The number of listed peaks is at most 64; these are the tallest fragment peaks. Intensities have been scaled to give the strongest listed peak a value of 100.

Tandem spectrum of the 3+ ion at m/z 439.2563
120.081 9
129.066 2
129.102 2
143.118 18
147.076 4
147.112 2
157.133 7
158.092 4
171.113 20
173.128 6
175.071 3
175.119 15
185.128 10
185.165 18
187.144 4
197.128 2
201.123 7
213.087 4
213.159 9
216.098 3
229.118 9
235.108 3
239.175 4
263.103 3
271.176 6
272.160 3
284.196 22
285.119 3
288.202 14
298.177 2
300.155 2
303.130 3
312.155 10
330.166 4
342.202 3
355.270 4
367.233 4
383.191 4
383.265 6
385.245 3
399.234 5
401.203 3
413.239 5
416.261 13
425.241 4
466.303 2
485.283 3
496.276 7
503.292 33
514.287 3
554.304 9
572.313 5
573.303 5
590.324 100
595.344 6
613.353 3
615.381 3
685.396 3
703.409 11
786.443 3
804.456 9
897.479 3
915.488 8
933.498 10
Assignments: y1 +R = 175.12; y2 +I = 288.20; y3 +Q = 416.26; y4 +S = 503.29; y5 +S = 590.32; y6 +L = 703.41; y7 +T = 804.46; y8 +E = 933.50; b2 +VA = 171.11; b3 +L = 284.20; b4 +V = 383.27; b6 +ET = 613.35; y1-NH3 = 158.09; y2-NH3 = 271.18; y3-NH3 = 399.23; y4-H2O = 485.28; y5-H2O = 572.31; y5-NH3 = 573.30; y6-H2O = 685.40; y7-H2O = 786.44; y8-H2O = 915.49; b6-H2O = 595.34; a2 = 143.12; a4 = 355.27; internal SS-CO = 147.08; internal AL-CO = 157.13; internal LS-CO = 173.13; internal SS = 175.07; internal AL = 185.13; internal LV-CO = 185.17; internal LS = 201.12; internal LV = 213.16; internal SQ = 216.10; internal VE = 229.12; internal SSQ-H2O = 285.12; internal SSQ = 303.13; internal VET-H2O = 312.16; internal VET = 330.17; internal LVE = 342.20; internal ALVE = 413.24
Suggested sequence: VALVETLSSQIR, near certain, 99%
Modified residues: none | Molecular formula: C57H102N16O19 | Mass error: -2.8 ppm | Explained intensity: 83% | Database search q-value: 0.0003 | Observed mass: 1314.747 Da | Residues whose order the peaks leave open: V1-A2

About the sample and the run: Sampled organism(s): Marchantia polymorpha. The proteins were cleaved with trypsin. Mass spectrometer: Orbitrap Exploris 480. Fragmentation method: HCD.